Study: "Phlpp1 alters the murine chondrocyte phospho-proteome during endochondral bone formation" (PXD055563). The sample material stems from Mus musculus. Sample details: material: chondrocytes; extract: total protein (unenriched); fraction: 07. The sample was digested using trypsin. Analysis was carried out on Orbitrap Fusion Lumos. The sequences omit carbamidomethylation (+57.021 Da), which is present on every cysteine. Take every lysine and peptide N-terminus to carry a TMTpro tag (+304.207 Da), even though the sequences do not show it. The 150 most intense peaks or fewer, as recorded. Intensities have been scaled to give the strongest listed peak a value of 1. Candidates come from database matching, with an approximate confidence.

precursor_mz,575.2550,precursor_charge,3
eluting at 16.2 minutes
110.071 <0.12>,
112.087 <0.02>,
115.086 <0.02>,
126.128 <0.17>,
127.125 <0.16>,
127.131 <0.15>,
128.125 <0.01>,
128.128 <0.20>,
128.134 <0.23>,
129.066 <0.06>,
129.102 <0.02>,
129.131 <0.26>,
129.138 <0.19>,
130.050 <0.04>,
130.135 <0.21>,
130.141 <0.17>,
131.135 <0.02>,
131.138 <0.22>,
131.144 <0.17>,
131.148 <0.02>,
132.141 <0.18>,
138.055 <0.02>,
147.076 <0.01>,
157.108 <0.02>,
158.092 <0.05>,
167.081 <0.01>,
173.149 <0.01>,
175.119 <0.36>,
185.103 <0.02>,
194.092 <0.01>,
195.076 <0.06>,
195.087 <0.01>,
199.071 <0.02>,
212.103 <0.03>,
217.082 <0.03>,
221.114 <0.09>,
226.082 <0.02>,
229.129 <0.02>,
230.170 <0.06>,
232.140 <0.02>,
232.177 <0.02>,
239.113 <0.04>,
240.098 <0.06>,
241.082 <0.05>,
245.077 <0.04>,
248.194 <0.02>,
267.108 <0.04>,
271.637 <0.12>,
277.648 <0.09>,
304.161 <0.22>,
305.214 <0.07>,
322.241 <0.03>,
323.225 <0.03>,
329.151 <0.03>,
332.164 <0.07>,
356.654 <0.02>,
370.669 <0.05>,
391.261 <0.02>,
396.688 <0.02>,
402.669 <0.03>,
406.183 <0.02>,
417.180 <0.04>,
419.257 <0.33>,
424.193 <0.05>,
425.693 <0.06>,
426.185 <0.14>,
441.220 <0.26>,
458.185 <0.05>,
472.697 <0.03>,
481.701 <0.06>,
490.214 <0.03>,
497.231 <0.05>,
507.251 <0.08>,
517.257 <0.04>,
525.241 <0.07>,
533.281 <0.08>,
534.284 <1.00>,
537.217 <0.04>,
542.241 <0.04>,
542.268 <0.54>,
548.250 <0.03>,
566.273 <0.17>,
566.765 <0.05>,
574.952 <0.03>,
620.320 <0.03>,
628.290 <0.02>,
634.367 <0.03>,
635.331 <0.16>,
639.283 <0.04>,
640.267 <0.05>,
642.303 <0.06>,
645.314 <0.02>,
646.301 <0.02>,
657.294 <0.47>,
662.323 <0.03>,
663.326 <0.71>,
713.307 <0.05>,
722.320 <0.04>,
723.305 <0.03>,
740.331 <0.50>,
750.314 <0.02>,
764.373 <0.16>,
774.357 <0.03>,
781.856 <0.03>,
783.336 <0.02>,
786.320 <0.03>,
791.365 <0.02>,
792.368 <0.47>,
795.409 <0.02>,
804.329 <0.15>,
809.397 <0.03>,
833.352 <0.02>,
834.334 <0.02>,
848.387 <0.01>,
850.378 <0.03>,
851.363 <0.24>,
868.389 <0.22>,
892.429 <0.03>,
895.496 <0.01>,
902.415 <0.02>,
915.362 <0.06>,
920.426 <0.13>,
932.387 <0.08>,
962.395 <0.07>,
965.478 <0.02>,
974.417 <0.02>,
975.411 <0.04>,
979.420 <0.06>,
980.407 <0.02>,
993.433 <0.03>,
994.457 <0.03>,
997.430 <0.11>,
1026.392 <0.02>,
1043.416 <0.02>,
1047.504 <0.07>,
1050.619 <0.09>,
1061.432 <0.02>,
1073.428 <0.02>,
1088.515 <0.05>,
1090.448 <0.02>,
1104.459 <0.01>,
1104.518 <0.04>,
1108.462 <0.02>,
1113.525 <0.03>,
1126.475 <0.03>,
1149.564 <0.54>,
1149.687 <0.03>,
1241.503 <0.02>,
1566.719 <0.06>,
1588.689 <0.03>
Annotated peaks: 175.119 is y1 +R, 304.161 is y2 +E, 441.220 is y3 +H, 221.114 is y3++, 542.268 is y4 +T, 271.637 is y4++, 657.294 is y5 +D, 329.151 is y5++, 804.329 is y6 +M(ox), 402.669 is y6++, 932.387 is y7 +Q, 1061.432 is y8 +E, 419.257 is b1 +N, 534.284 is b2 +D, 663.326 is b3 +E, 792.368 is b4 +E, 920.426 is b5 +Q, 157.108 is y1-H2O, 158.092 is y1-NH3, 424.193 is y3-NH3, 525.241 is y4-NH3, 639.283 is y5-H2O, 640.267 is y5-NH3, 740.331 is y6-CH4SO, 786.320 is y6-H2O, 370.669 is y6-CH4SO++, 868.389 is y7-CH4SO, 915.362 is y7-NH3, 458.185 is y7-NH3++, 997.430 is y8-CH4SO, 1043.416 is y8-H2O, 1126.475 is y9-CH4SO, 1241.503 is y10-CH4SO, 517.257 is b2-NH3, 645.314 is b3-H2O, 646.301 is b3-NH3, 774.357 is b4-H2O, 902.415 is b5-H2O, 391.261 is a1, 635.331 is a3, 764.373 is a4, 892.429 is a5, 199.071 is int(DT-H2O), 217.082 is int(DT), 239.113 is int(TH), 245.077 is int(DE), 267.108 is int(HE), 110.071 is H immonium, 112.087 is R-NH3 immonium, 305.214 is tag ion, 126.128 is reporter ion, 127.125 is reporter ion, 127.131 is reporter ion, 128.125 is reporter ion, 128.128 is reporter ion, 128.134 is reporter ion, 129.131 is reporter ion, 129.138 is reporter ion, 130.135 is reporter ion, 130.141 is reporter ion, 131.135 is reporter ion, 131.138 is reporter ion, 131.144 is reporter ion, 131.148 is reporter ion, 132.141 is reporter ion
Possible identities:
1) NDEEQM(ox)DTHER	near certain
Formula: C61[13C]7H107N19[15N]2O29S
Calculated monoisotopic mass: 1722.7440 Da
Explained intensity: 71%
Cleavages seen: 10 of 10
Precursor neutral mass: 1722.743 Da